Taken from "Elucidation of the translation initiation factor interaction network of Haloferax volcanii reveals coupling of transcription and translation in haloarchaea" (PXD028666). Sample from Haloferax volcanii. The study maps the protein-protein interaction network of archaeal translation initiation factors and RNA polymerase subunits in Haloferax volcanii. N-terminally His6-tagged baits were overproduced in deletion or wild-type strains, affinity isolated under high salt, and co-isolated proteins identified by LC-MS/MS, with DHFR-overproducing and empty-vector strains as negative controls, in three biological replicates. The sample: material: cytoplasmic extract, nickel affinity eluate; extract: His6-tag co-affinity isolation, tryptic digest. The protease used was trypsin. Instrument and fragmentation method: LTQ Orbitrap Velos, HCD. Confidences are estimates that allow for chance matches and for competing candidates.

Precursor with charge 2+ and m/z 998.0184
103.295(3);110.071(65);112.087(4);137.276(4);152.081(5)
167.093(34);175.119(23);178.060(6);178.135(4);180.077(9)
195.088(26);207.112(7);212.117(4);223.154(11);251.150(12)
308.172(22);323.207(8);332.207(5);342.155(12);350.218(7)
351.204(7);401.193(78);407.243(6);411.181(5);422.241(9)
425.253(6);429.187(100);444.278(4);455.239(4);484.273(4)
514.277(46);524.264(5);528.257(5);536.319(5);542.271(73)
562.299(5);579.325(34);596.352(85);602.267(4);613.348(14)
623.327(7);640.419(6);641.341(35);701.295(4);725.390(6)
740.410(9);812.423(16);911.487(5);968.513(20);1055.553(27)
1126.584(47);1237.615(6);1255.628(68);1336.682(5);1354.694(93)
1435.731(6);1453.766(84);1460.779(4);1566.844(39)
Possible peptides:
  SFGHLVVEASGVSEPGPVAR (99%)
Calculated monoisotopic mass: 1994.0221 Da; Bonds covered: 12 of 19; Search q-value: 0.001; Protein match: GTP-binding protein (JK351_06720, A0A8T5CPA8); Residues: 93-112; Species: Haloferax volcanii; Residues whose order the peaks leave open: S1-H4, P15-A19
Explained peaks: Imm-H at 110.071, Imm-R-NH3 at 112.087, int GH-CO at 167.093, y1 at 175.119, int GH at 195.088, a2 at 207.112, int HL-CO at 223.154, int HL at 251.150, int GHL at 308.172, int FGH at 342.155, int HLV at 350.218, int PGPV at 351.204, a4 at 401.193, b4-H2O at 411.181, int PGPVA at 422.241, y4-NH3 at 425.253, b4 at 429.187, int FGHL at 455.239, a5 at 514.277, b5-H2O at 524.264, b5 at 542.271, y6-NH3 at 579.325, y6 at 596.352, a6 at 613.348, b6-H2O at 623.327, b6 at 641.341, y7 at 725.390, b7 at 740.410, y8 at 812.423, y9 at 911.487, y10 at 968.513, y11 at 1055.553, y12 at 1126.584, y13-H2O at 1237.615, y13 at 1255.628, y14-H2O at 1336.682, y14 at 1354.694, y15 at 1453.766, y16 at 1566.844